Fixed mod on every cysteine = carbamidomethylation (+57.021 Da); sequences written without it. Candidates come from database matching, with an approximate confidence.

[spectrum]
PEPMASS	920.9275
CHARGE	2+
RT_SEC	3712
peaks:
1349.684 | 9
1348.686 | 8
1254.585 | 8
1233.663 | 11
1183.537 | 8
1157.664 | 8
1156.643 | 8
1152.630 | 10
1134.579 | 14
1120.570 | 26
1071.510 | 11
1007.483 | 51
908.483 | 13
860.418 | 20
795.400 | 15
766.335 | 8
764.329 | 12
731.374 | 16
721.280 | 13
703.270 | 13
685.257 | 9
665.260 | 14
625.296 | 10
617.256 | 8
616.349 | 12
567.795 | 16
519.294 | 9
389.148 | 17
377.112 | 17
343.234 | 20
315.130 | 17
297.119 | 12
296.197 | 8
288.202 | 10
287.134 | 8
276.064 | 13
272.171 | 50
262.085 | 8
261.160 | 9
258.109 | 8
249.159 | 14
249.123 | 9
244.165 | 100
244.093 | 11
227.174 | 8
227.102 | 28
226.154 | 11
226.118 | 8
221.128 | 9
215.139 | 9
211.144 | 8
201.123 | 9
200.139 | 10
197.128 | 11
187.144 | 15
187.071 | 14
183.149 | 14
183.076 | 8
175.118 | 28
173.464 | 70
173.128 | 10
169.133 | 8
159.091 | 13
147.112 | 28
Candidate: GSSTCDLIFEDCIVPK (prob. 99%)
Modified residues: only the fixed ones; Calculated monoisotopic mass: 1839.8383 Da; Share of listed intensity explained: 38%; Bonds covered: 10 of 15; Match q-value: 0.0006; Observed mass: 1839.840 Da; Residues whose order the peaks leave open: G1-C5, C12-I13
Labelled peaks: 147.112 = y1 | 226.154 = y2-H2O | 244.165 = y2 | 315.130 = b4-H2O | 343.234 = y3 | 377.112 = internal TCD | 389.148 = internal CDL | 616.349 = y5 | 703.270 = b7-H2O | 721.280 = b7 | 731.374 = y6 | 860.418 = y7 | 1007.483 = y8 | 1120.570 = y9 | 1233.663 = y10 | 1348.686 = y11 | 1349.684 = y11 13C

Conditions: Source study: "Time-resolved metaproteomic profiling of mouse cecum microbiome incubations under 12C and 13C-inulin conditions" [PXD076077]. Enzyme: trypsin. Instrument: Orbitrap Fusion (fragmentation by HCD).